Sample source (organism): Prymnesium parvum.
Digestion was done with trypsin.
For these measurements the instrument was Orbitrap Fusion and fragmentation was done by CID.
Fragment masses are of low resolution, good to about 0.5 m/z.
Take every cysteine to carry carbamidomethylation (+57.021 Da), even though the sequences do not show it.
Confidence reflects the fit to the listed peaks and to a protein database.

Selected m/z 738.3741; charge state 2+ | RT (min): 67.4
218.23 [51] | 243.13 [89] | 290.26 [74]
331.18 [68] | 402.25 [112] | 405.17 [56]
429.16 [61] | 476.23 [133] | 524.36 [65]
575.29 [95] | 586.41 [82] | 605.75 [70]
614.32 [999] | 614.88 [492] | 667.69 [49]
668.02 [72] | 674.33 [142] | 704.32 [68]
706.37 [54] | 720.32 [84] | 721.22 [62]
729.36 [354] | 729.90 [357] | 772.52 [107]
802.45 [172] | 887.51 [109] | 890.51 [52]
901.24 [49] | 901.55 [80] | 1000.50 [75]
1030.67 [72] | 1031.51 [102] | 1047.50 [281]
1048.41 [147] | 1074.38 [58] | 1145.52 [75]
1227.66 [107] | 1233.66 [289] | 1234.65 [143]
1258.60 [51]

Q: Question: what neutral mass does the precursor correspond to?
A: Multiplying (m/z − 1.00728) by 2 gives a neutral mass of 1474.734 Da.

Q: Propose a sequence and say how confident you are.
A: FTPTQVQVVADDR
Estimated confidence: 0.99
Could also be: none

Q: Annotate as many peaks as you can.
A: 290.26: y(2), 405.17: y(3), 476.23: y(4), 1227.66: y(11), 614.32: y(11)^2, 1000.50: b(9), 429.16: b(4)-18, 575.29: y(5) or b(5), 674.33: y(6) or b(6), 802.45: y(7) or b(7), 901.55: y(8) or b(8), 729.36: prec-18^2

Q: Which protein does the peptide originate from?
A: Uncharacterized protein (AB1Y20_002256, A0AB34J8F7), residues 297 to 309.

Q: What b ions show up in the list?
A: b9.

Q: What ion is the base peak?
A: mz=614.32; ion=y(11)^2; description=the last 11 residues (PTQVQVVADDR), charge 2+